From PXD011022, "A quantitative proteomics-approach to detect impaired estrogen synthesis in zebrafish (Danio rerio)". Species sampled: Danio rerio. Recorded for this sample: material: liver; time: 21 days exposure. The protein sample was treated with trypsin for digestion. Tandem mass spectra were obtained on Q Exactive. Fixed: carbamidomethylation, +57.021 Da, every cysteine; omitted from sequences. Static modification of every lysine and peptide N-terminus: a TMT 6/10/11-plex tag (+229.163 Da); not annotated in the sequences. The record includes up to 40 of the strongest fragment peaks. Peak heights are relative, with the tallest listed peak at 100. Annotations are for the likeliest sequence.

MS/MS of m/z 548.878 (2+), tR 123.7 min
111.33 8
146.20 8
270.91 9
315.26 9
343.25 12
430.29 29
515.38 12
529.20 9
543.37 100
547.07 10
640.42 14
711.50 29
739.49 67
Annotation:
343.25,b1 +I
430.29,b2 +S
543.37,b3 +L
640.42,b4 +P
739.49,b5 +V
315.26,a1
515.38,a3
711.50,a5
Possible sequences:
1) ISLPVILL	more likely than not
2) ISIPVILL	less likely
Leucine and isoleucine cannot be told apart here.
Neutral mass: 1095.741 Da